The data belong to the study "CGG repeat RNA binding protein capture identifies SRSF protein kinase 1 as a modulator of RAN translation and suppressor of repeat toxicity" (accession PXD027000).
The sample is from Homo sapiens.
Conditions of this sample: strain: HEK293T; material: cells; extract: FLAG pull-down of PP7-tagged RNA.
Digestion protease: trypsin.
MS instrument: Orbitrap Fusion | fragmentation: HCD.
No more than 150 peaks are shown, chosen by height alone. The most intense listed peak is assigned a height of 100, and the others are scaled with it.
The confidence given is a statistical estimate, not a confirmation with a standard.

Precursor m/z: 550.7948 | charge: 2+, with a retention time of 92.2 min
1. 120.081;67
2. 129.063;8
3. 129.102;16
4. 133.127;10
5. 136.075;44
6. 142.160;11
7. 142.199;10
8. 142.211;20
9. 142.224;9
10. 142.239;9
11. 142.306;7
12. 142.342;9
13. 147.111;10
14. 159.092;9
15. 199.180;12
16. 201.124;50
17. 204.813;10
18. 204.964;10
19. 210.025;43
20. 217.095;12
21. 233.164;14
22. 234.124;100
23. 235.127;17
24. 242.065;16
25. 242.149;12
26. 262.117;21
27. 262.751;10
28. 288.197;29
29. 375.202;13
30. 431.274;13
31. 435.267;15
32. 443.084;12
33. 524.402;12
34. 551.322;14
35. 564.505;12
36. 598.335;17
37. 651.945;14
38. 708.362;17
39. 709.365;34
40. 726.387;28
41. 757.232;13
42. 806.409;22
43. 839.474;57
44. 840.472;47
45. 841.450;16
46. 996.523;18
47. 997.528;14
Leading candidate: NFIQYFHK(+4) 99%
PTMs: a SILAC label on K8; Theoretical neutral mass: 1099.5753 Da; Error: -0.2 ppm; Matched intensity: 52%; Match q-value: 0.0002; Species: Homo sapiens; Residues whose order the peaks leave open: N1-F2, H7-K8
Annotation: 120.081 is F immonium; 133.127 is y1-H2O; 136.075 is Y immonium; 234.124 is a2; 235.127 is a2 iso1; 242.149 is internal-IQ; 262.117 is b2; 288.197 is y2; 375.202 is b3; 435.267 is y3; 598.335 is y4; 709.365 is y5-NH3; 726.387 is y5; 839.474 is y6; 840.472 is y6 iso1